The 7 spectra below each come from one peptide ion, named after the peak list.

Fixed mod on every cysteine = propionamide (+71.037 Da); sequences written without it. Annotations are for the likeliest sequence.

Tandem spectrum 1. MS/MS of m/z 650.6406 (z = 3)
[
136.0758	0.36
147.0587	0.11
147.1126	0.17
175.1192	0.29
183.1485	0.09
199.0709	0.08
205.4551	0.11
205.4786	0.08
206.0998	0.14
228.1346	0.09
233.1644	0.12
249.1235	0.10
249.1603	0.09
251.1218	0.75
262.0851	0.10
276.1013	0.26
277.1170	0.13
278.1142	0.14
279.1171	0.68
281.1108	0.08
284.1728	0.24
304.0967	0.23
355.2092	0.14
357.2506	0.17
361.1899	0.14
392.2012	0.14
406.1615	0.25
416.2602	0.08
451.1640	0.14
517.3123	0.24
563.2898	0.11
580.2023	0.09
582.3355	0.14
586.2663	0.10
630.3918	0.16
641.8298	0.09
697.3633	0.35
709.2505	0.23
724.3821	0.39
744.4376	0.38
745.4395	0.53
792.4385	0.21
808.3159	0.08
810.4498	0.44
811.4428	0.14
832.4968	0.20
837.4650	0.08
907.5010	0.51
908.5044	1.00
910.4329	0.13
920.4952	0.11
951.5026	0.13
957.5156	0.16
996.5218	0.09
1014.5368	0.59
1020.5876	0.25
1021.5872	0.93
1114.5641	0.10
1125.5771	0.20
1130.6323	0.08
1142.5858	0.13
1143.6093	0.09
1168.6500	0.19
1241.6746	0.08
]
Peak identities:
* 147.1126 = y1 +K
* 284.1728 = y2 +H
* 355.2092 = y3 +A
* 582.3355 = y5 +QV
* 697.3633 = y6 +D
* 810.4498 = y7 +L
* 957.5156 = y8 +F
* 1014.5368 = y9 +G
* 1142.5858 = y10 +Q
* 1241.6746 = y11 +V
* 304.0967 = b2 +CE
* 451.1640 = b3 +F
* 580.2023 = b4 +E
* 709.2505 = b5 +E
* 808.3159 = b6 +V
* 792.4385 = y7-H2O
* 996.5218 = y9-H2O
* 1125.5771 = y10-NH3
* 563.2898 = y10-NH3++
* 147.0587 = a1
* 276.1013 = a2
* 406.1615 = EFE internal
Top hit: CEFEEVQGFLDQVAHK - very strong
Bond coverage: 13 of 15 | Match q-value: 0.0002 | Species: Homo sapiens | Precursor neutral mass: 1948.900 Da

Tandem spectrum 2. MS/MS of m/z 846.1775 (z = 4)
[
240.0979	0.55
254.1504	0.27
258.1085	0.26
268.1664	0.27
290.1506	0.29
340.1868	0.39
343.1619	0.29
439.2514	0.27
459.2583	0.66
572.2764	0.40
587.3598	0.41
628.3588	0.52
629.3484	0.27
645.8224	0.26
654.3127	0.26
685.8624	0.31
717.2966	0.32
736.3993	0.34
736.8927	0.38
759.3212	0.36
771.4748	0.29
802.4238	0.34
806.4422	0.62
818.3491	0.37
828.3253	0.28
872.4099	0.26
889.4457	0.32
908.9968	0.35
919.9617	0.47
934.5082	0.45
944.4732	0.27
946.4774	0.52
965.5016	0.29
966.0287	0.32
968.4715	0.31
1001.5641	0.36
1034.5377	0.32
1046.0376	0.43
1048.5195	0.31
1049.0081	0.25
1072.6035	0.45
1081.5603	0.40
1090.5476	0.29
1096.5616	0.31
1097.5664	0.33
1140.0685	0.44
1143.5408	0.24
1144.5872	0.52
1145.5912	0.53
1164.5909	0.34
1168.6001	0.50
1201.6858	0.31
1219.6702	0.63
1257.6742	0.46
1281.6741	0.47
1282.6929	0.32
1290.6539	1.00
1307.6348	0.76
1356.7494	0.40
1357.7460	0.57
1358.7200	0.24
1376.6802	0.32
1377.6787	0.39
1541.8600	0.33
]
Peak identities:
* 459.2583 = y4
* 587.3598 = y5 +K
* 771.4748 = y7 +AI
* 1001.5641 = y9 +TE
* 1072.6035 = y10 +A
* 1219.6702 = y11 +F
* 919.9617 = y16++
* 946.4774 = y25+++
* 759.3212 = b7
* 872.4099 = b8 +I
* 1140.0685 = y20-NH3++
* 968.4715 = b9-NH3
* 343.1619 = QDV internal
Top hit: SNSQQDVILTTQDIFEDDIFATEAIKPSQK - strong
Bond coverage: 10 of 29 | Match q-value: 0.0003 | Species: Homo sapiens | Precursor neutral mass: 3380.681 Da

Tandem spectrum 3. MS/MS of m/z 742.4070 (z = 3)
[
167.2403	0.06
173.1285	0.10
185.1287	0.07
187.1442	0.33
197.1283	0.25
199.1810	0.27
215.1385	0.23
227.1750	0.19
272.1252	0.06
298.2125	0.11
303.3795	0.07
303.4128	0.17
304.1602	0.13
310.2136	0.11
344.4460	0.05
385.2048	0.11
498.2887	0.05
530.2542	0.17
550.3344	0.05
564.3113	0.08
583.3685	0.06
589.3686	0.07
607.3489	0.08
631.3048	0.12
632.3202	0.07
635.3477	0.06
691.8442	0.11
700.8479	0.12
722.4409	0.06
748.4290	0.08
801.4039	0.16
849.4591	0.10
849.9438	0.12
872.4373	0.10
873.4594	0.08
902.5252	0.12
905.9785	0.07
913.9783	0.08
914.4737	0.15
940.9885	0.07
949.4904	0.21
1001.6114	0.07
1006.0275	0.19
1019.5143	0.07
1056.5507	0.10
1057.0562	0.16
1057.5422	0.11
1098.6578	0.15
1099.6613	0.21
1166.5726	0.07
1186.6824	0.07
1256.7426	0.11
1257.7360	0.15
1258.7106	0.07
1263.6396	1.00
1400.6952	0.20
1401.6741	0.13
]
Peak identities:
* 304.1602 = y2 +ER
* 530.2542 = y4 +PE
* 631.3048 = y5 +T
* 801.4039 = y7 +GL
* 872.4373 = y8 +A
* 1019.5143 = y9 +F
* 1166.5726 = y10 +F
* 1263.6396 = y11 +P
* 632.3202 = y11++
* 1400.6952 = y12 +H
* 700.8479 = y12++
* 849.4591 = y15++ +ALL
* 913.9783 = y16++ +E
* 949.4904 = y17++ +A
* 1006.0275 = y18++ +L
* 1056.5507 = y19++ +T
* 215.1385 = b2 +IT
* 691.8442 = y12-H2O++
* 940.9885 = y17-NH3++
* 197.1283 = b2-H2O
* 310.2136 = b3-H2O
* 187.1442 = a2
* 185.1287 = LA internal
* 199.1810 = LL-CO internal
* 227.1750 = LL internal
* 272.1252 = AEA internal
* 298.2125 = ALL internal
* 385.2048 = LAEA internal
* 914.4737 = y16++ M+1
* 1057.0562 = y19++ M+1
Top hit: ITLAEALLHPFFAGLTPEER - very strong
Bond coverage: 14 of 19 | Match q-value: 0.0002 | Species: Homo sapiens | Precursor neutral mass: 2224.199 Da

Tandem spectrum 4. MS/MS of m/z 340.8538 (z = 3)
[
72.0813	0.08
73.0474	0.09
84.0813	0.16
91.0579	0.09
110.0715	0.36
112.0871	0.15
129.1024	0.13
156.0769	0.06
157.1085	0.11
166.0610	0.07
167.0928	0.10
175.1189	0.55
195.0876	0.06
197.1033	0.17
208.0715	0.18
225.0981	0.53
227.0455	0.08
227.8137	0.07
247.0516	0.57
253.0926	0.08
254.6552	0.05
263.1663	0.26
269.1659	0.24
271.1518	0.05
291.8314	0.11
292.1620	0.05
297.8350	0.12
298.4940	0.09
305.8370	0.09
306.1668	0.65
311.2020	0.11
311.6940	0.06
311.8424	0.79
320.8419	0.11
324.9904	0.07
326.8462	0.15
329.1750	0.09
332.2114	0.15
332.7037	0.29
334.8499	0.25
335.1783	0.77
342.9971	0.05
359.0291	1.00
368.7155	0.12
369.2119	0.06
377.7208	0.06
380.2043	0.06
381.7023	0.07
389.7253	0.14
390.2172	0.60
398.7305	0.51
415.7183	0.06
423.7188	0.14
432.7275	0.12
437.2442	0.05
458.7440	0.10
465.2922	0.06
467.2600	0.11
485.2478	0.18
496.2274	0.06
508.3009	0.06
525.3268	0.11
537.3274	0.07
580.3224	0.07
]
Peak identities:
* 175.1189 = y1 +R
* 525.3268 = y4 +PPR
* 263.1663 = y4++
* 227.8137 = y5+++ +R
* 398.7305 = y6++ +D
* 467.2600 = y7++ +H
* 311.8424 = y7+++
* 225.0981 = b2 +SH
* 496.2274 = b4 +DR
* 423.7188 = b7++ +PPR
* 157.1085 = y1-H2O
* 508.3009 = y4-NH3
* 254.6552 = y4-NH3++
* 332.7037 = y5-NH3++
* 389.7253 = y6-H2O++
* 390.2172 = y6-NH3++
* 458.7440 = y7-NH3++
* 197.1033 = a2
* 334.8499 = prec-H2O+++
* 335.1783 = prec-NH3+++
* 253.0926 = HD internal
* 110.0715 = imm. H
* 112.0871 = imm. R-NH3
Top hit: SHDRPPRR - strong
Bond coverage: 5 of 7 | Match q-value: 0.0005 | Species: Homo sapiens | Precursor neutral mass: 1019.540 Da

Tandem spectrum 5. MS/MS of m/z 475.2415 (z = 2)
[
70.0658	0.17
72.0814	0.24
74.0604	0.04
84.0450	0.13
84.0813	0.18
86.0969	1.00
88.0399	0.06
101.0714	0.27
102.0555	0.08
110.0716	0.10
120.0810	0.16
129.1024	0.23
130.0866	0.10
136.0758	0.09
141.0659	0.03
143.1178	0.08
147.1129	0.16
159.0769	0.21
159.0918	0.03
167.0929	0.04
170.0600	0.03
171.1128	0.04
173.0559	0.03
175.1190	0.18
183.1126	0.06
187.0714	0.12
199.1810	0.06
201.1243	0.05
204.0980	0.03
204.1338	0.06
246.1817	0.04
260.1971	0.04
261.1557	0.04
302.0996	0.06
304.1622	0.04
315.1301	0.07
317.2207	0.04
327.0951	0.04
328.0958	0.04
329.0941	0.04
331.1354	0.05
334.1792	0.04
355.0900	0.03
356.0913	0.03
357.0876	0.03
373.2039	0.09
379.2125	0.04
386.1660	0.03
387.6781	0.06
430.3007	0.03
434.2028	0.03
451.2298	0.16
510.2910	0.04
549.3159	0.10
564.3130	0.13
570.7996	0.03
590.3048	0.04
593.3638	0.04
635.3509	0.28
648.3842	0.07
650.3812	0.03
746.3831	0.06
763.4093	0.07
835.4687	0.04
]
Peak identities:
* 175.1190 = y1 +R
* 304.1622 = y2 +E
* 451.2298 = y3 +F
* 564.3130 = y4 +I
* 635.3509 = y5 +A
* 763.4093 = y6 +Q
* 187.0714 = b2 +DA
* 315.1301 = b3 +Q
* 386.1660 = b4 +A
* 434.2028 = y3-NH3
* 746.3831 = y6-NH3
* 373.2039 = y6-H2O++
* 88.0399 = a1
* 159.0769 = a2
* 84.0450 = imm. E-H2O
* 86.0969 = imm. L/I
* 101.0714 = imm. Q
* 102.0555 = imm. E
* 120.0810 = imm. F
Top hit: DAQAIFER - very strong
Bond coverage: 6 of 7 | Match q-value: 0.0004 | Species: Homo sapiens | Precursor neutral mass: 948.468 Da

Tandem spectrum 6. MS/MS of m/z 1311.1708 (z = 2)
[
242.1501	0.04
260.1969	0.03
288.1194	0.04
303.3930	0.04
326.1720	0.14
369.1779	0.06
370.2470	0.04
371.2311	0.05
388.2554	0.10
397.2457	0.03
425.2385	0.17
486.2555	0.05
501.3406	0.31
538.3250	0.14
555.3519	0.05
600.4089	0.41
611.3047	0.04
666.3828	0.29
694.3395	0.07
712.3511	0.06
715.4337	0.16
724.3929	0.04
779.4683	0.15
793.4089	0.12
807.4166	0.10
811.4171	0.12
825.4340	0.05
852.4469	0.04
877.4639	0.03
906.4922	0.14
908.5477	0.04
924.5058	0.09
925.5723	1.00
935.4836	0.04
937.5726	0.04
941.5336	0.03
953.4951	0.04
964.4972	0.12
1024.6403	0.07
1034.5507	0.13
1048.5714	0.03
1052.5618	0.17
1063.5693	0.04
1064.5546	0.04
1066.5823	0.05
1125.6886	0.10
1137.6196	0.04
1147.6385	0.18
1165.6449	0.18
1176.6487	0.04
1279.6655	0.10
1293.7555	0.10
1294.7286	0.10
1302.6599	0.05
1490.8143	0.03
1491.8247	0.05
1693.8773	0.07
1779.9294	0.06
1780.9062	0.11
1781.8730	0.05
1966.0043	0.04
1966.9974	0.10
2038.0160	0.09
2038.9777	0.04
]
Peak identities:
* 260.1969 = y2 +LK
* 877.4639 = y8
* 964.4972 = y9 +S
* 1063.5693 = y10 +V
* 1176.6487 = y11 +L
* 1490.8143 = y14 +SNL
* 1779.9294 = y17 +SSD
* 1966.0043 = y18 +W
* 371.2311 = b4
* 486.2555 = b5 +D
* 1302.6599 = prec-NH3++
* 1491.8247 = y14 M+1
Top hit: LGISDVAWSSDSNLLVSASDDKTLK - strong
Bond coverage: 10 of 24 | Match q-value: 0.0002 | Species: Homo sapiens | Precursor neutral mass: 2620.327 Da

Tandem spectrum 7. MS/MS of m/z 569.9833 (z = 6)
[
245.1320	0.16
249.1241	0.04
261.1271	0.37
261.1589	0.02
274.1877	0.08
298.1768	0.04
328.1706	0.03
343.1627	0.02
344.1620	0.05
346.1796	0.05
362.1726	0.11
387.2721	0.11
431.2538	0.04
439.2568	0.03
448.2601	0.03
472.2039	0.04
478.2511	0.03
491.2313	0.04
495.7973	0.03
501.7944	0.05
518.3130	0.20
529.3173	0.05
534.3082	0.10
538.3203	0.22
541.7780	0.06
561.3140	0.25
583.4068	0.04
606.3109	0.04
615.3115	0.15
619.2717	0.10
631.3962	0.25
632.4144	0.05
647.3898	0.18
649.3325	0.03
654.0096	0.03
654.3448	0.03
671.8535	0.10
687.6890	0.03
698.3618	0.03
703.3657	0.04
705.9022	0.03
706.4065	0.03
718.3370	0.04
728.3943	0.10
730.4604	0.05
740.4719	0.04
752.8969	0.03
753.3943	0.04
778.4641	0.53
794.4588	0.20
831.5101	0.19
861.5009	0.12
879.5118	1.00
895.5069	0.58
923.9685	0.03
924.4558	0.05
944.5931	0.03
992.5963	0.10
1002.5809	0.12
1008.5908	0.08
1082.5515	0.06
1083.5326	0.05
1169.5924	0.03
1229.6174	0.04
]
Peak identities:
* 698.3618 = y5
* 478.2511 = y8++ +SGL
* 1169.5924 = y10 +VD
* 703.3657 = y12++ +HV
* 752.8969 = y13++ +V
* 923.9685 = y16++ +NDI
* 654.0096 = y17+++ +I
* 687.6890 = y18+++ +T
* 740.4719 = b7
* 518.3130 = b10-H2O++
* 654.3448 = y17+++ M+1
* 753.3943 = y13++ M+1
Top hit: KIVLATNIAETSITINDIVHVVDSGLHKEER - strong
Bond coverage: 9 of 30 | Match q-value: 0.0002 | Species: Homo sapiens | Precursor neutral mass: 3413.856 Da

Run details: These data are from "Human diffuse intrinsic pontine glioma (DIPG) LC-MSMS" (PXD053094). The sample comes from Homo sapiens. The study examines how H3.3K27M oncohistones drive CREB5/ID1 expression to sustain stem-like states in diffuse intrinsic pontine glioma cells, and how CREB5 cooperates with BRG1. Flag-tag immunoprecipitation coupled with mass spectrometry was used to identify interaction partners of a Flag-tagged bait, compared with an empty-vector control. Conditions of this sample: material: anti-Flag immunoprecipitate from whole-cell lysate; extract: Flag affinity pull-down, SDS-PAGE gel bands. The proteins underwent trypsin digestion. Measured on Q Exactive HF (HCD).